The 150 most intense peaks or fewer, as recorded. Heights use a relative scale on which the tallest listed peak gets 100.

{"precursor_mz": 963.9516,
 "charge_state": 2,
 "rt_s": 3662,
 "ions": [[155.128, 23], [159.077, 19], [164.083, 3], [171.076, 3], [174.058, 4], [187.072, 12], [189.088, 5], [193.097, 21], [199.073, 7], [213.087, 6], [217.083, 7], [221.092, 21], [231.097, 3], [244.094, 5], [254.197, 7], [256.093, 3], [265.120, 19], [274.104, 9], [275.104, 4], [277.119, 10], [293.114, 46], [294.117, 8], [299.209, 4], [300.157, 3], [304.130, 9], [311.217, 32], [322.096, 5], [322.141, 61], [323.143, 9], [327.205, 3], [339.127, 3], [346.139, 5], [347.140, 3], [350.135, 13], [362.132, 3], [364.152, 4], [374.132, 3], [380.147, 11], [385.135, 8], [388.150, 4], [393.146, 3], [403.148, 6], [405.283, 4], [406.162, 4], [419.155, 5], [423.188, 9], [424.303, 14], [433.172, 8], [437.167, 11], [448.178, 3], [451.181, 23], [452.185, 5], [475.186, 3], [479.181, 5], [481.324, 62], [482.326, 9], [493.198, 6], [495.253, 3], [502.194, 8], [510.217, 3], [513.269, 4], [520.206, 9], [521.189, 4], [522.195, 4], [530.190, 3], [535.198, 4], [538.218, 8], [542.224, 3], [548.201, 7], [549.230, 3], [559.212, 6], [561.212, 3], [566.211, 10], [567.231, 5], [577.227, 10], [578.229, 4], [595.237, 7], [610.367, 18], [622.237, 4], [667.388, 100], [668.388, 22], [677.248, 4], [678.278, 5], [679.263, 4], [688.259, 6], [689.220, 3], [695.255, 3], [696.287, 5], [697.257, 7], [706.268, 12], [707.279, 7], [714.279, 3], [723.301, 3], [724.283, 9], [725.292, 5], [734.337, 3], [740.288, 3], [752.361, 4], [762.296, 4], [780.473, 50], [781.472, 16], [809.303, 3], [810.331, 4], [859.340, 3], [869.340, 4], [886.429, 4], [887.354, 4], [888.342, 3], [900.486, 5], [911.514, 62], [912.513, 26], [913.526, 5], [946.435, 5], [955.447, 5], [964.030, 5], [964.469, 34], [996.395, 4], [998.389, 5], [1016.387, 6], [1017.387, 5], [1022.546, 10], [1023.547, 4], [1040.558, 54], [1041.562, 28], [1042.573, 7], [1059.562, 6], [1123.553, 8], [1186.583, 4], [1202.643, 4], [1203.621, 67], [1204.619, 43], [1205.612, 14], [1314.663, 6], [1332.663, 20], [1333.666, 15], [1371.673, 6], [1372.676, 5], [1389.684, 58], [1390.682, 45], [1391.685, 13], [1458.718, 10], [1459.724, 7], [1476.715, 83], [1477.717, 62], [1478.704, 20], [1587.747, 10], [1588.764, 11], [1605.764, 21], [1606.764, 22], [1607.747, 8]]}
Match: TGYESGEYEMLGEGLGVK(+8)
Match probability: 0.99
Other possibilities: none close
Mods: a heavy SILAC label on K18
Theoretical neutral mass: 1925.8808 Da
Mass error: +4.1 ppm
Share of listed intensity explained: 80%
Bond coverage: 16 of 17
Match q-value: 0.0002
From protein: Dynactin subunit 2 (DCTN2, Q13561)
Assigned peaks:
155.128  y1
254.197  y2
311.217  y3
424.303  y4
481.324  y5
610.367  y6
667.388  y7
780.473  y8
911.514  y9
1040.558  y10
1203.621  y11
1332.663  y12
1389.684  y13
1476.715  y14
1605.764  y15
159.077  b2
322.141  b3
451.181  b4
538.218  b5
595.237  b6
724.283  b7
1016.387  b9
1022.546  y10-H2O
1314.663  y12-H2O
1371.673  y13-H2O
1458.718  y14-H2O
1587.747  y15-H2O
304.130  b3-H2O
433.172  b4-H2O
520.206  b5-H2O
577.227  b6-H2O
706.268  b7-H2O
869.340  b8-H2O
423.188  a4
696.287  a7
187.072  int(GE)
189.088  int(ES-CO)
193.097  int(GY-CO)
199.073  int(ES-H2O)
217.083  int(ES)
221.092  int(GY)
244.094  int(GEG)
256.093  int(ESG-H2O)
265.120  int(YE-CO)
274.104  int(ESG)
275.104  int(YE-H2O)
293.114  int(YE)
300.157  int(LGE)
327.205  int(GLGV)
350.135  int(GYE)
380.147  int(YES)
403.148  int(ESGE)
437.167  int(GYES)
479.181  int(GEYE)
294.117  int(YE) isotope
323.143  b3 isotope
452.185  b4 isotope
482.326  y5 isotope
578.229  b6-H2O isotope
668.388  y7 isotope
725.292  b7 isotope
781.472  y8 isotope
912.513  y9 isotope
1017.387  b9 isotope
1023.547  y10-H2O isotope
1041.562  y10 isotope
1042.573  y10 2nd isotope
1204.619  y11 isotope
1205.612  y11 2nd isotope
1333.666  y12 isotope
1372.676  y13-H2O isotope
1390.682  y13 isotope
1391.685  y13 2nd isotope
1459.724  y14-H2O isotope
1477.717  y14 isotope
1588.764  y15-H2O isotope
1606.764  y15 isotope

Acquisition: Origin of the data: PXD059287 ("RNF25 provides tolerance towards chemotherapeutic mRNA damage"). Taxonomy: Homo sapiens. Experimental condition: strain: HAP1; material: cells; dose: 5 µM; time: 4 hours; extract: diGly (ubiquitin remnant) peptide enrichment. Cleavage enzyme: trypsin. The fragmentation method was HCD, and the measurements were made on Q Exactive Plus.